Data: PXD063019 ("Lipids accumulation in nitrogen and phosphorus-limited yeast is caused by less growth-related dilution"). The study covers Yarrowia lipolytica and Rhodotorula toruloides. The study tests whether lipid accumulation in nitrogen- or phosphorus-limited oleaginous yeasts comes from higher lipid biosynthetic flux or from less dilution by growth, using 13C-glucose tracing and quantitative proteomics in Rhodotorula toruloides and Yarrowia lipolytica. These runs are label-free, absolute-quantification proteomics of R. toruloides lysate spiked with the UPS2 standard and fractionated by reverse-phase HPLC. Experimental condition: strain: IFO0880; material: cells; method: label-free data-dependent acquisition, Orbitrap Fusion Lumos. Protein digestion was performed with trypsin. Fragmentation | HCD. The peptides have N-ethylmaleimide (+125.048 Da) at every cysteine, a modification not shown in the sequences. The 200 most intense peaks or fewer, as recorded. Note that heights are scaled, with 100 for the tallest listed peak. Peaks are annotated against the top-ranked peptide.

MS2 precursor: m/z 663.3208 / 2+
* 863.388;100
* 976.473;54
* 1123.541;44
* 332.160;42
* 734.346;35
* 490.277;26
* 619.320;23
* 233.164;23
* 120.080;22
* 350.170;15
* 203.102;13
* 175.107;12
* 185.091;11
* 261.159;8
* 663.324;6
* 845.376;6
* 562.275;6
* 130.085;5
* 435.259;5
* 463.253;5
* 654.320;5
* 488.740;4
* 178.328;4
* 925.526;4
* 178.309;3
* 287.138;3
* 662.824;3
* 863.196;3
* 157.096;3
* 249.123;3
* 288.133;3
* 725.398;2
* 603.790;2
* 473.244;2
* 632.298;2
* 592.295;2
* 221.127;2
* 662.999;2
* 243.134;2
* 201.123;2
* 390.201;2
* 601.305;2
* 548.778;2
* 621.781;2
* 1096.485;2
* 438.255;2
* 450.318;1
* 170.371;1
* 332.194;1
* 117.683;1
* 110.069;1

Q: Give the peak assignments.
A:
- y7, 863.39
- y8, 976.47
- y9, 1123.54
- b3-18, 332.16
- y6, 734.35
- y4, 490.28
- y5, 619.32
- int FI-28, 233.16
- imm F, 120.08
- b3, 350.17
- b2, 203.10
- a2, 175.11
- b2-18, 185.09
- int FI, 261.16
- precursor^2+, 663.32
- y7-18, 845.38
- y9^2+, 562.28
- a4, 435.26
- b4, 463.25
- precursor-18^2+, 654.32
- y8^2+, 488.74
- int TF, 249.12
- y10-18^2+, 603.79
- b5, 592.30
- int TF-28, 221.13
- int IE, 243.13
- int FIE, 390.20
- y5-18, 601.31

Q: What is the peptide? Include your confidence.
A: TTFIEDEPAFR (0.99)

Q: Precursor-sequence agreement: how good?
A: The m/z should be 663.3222 in theory, so the error is -2.2 ppm.

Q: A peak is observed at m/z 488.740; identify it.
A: m/z 488.740 represents y8^2+, namely the last 8 residues (IEDEPAFR), charge 2+.

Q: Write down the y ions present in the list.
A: y4, y5, y6, y7, y8 and y9.